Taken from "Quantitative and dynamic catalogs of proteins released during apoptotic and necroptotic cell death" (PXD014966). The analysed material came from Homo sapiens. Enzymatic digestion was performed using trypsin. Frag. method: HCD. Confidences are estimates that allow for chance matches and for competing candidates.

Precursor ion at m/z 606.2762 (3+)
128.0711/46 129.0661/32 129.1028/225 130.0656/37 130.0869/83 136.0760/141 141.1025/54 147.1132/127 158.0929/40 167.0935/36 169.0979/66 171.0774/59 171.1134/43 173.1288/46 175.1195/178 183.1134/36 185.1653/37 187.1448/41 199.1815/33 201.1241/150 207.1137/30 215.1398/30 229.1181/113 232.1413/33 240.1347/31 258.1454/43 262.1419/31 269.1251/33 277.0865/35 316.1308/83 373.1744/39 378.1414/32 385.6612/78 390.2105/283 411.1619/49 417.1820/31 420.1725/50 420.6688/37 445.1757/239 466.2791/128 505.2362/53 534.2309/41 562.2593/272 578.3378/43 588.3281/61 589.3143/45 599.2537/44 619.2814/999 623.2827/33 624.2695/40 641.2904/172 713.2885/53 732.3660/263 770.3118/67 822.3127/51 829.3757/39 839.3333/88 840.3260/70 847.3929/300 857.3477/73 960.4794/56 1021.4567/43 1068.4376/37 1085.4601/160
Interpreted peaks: {"175.1195": "y(1)", "232.1413": "y(2)", "390.2105": "y(4)", "505.2362": "y(5)", "562.2593": "y(6)", "619.2814": "y(7)", "732.3660": "y(8)", "847.3929": "y(9)", "960.4794": "y(10)", "169.0979": "b(2)", "316.1308": "b(3)", "445.1757": "b(4)", "599.2537": "b(6)", "713.2885": "b(7)", "770.3118": "b(8)", "857.3477": "b(9)", "1085.4601": "b(11)", "158.0929": "y(1)-NH3", "829.3757": "y(9)-H2O", "839.3333": "b(9)-H2O", "840.3260": "b(9)-NH3", "1021.4567": "b(11)-CH4SO", "1068.4376": "b(11)-NH3", "141.1025": "a(2)", "417.1820": "a(4)", "129.0661": "int(AG)", "171.1134": "int(LG)", "173.1288": "int(SL-CO)", "183.1134": "int(SL-H2O)", "201.1241": "int(SL)", "229.1181": "int(LD)", "240.1347": "int(GSL-H2O)", "258.1454": "int(GSL)", "269.1251": "int(PGN)", "277.0865": "int(M[+15.9949]E)", "373.1744": "int(GSLD)"}
Assignment: PAM[+15.9949]EPGNGSLDLGGDSAGR
Certainty: 0.99
Alternatives: none
Modified residues: oxidation on M3
Elemental formula: C72H117N23O30S
Mass error: +0.6 ppm
Intensity explained: 70%
Bonds covered: 15 of 18
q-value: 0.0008
Observed mass: 1815.807 Da
Stretches of unproven order: P1-A2, P5-G6, S16-A17